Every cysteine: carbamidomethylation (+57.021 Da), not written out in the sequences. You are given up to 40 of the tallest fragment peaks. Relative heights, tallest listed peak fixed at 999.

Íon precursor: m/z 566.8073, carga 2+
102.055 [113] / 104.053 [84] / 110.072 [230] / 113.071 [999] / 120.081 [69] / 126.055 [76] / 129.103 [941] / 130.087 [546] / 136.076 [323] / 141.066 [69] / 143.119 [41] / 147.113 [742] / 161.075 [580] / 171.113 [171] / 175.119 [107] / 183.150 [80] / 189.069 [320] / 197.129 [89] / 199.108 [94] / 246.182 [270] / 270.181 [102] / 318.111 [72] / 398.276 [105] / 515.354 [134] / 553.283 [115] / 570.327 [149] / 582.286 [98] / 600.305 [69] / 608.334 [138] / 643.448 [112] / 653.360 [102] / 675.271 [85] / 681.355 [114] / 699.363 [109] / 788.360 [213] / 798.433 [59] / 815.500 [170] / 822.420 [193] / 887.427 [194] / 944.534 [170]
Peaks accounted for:
147.113  y1 +K
246.182  y2 +V
515.354  y5 +GLV
643.448  y6 +K
815.500  y8 +GD
944.534  y9 +E
189.069  b2 +GM
318.111  b3 +E
675.271  b7
788.360  b8 +L
887.427  b9 +V
129.103  y1-H2O
130.087  y1-NH3
161.075  a2
143.119  internal GL-CO
171.113  internal GL
270.181  internal GLV
398.276  internal KGLV
102.055  E immonium
104.053  M immonium
Interpretation: GMEGDKGLVVK
Estimated confidence: 0.99
Molecular formula: C48H85N13O16S | Monoisotopic mass: 1131.5958 Da | Precursor mass error: +3.8 ppm | Protein match: Calreticulin (NCU09265, Q7SF45) | Position in protein: 106-116 | Neutral mass: 1131.600 Da

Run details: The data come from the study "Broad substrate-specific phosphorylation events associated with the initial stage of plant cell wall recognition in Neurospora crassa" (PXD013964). Biological source: Neurospora crassa. Recorded for this sample: strain: FGSC 2489; genotype: wild type; medium: Vogel's salts, pre-grown on 2% sucrose; treatment: D-galacturonic acid + L-rhamnose; dose: 1 mM each; time: 2 minute. Enzyme: trypsin. These spectra were measured on Q Exactive.